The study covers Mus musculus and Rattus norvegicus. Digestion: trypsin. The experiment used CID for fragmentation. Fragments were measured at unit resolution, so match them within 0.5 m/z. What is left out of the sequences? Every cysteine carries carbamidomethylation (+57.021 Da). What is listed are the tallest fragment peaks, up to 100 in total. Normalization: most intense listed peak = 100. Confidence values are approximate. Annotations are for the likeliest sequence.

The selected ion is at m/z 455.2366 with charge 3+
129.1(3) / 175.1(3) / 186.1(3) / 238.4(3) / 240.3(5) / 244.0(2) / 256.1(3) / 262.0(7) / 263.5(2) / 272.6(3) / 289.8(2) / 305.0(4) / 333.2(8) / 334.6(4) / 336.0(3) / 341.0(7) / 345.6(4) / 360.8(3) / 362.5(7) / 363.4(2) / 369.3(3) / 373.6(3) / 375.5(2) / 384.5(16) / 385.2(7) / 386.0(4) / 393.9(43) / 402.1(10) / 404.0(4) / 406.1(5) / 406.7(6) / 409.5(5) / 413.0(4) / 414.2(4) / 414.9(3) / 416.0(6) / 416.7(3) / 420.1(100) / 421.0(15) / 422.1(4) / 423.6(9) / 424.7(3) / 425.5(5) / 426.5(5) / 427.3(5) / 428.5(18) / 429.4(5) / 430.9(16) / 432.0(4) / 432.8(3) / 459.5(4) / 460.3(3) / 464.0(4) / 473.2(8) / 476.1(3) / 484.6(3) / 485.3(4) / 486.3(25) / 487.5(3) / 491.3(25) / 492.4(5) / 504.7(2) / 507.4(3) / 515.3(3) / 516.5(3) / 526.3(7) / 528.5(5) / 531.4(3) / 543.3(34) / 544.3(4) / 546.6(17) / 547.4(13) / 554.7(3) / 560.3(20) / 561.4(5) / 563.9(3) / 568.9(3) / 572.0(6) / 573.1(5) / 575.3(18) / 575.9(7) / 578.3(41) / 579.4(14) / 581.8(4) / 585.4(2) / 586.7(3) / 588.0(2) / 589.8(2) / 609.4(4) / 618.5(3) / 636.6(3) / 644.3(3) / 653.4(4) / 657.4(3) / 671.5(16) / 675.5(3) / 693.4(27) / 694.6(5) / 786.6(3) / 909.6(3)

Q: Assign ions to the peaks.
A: y1 +R 175.1, y3 +AS 333.2, y4 +S 420.1, y5 +A 491.3, y6 +S 578.3, y7 +D 693.4, b2 +VR 256.1, b4 +TE 486.3, b5 +G 543.3, b6 +K 671.5, b7++ +D 393.9, y6-H2O 560.3, y9-H2O++ 430.9, b8-H2O++ 428.5, b9++ or y5-H2O 473.2, y4 M+1 421.0, y5 M+1 492.4, b5 M+1 544.3, y6-H2O M+1 561.4, y6 M+1 579.4, y7 M+1 694.6

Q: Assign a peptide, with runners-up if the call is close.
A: VRTEGKDSASASR
Probability: 0.99
Not ruled out: none

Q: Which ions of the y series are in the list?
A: y1, y3, y4, y5, y6 and y7.

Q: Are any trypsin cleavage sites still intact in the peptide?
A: It contains 2, located after R2 and K6.

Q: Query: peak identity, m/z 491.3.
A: The annotation at m/z 491.3 is y5, which stands for the last 5 residues (ASASR), charge 1+.